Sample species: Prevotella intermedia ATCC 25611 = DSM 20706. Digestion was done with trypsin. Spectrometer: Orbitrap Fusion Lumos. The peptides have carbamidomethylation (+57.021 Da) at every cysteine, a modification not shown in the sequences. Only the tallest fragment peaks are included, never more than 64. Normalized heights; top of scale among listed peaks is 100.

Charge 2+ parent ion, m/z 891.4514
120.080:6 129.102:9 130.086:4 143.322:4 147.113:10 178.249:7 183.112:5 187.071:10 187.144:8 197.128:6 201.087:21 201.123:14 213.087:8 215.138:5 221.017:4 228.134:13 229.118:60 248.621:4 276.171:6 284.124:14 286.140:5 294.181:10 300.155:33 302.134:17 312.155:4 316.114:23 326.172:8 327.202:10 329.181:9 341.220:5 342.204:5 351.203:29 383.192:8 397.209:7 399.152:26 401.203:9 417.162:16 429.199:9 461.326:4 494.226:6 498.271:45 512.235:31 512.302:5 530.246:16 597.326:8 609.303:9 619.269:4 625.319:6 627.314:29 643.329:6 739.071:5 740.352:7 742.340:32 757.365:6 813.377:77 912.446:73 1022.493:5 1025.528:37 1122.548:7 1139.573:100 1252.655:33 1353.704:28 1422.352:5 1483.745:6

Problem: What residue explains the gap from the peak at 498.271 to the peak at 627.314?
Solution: gap=129.043; residue=glutamate (E); residue mass=129.043

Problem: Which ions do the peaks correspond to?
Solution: 120.080: Imm-F, 129.102: y(1)-H2O, 130.086: y(1)-NH3, 147.113: y(1), 187.071: internal DA, 187.144: internal TI-CO, 197.128: internal TI-H2O, 201.087: internal AE, 201.123: a(2), 215.138: internal TI, 228.134: internal IN, 229.118: b(2), 276.171: y(2)-H2O, 284.124: internal AET-H2O, 286.140: internal VAD, 294.181: y(2), 300.155: b(3), 302.134: internal AET, 316.114: internal DAE, 327.202: internal NLV, 329.181: internal TIN, 341.220: internal INL, 351.203: y(3), 401.203: a(4), 417.162: internal DAET, 429.199: b(4), 498.271: y(4), 512.235: b(5)-H2O, 530.246: b(5), 609.303: y(5)-H2O, 625.319: b(6)-H2O, 627.314: y(5), 643.329: b(6), 740.352: b(7)-NH3, 742.340: y(6), 757.365: b(7), 813.377: y(7), 912.446: y(8), 1025.528: y(9), 1122.548: y(10)-NH3, 1139.573: y(10), 1252.655: y(11), 1353.704: y(12)

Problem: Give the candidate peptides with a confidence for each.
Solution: LDAETINLVADEFGFK
Match confidence: 0.99

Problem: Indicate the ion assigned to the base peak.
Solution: You are looking at y(10) at m/z 1139.573, which corresponds to the last 10 residues (NLVADEFGFK), charge 1+.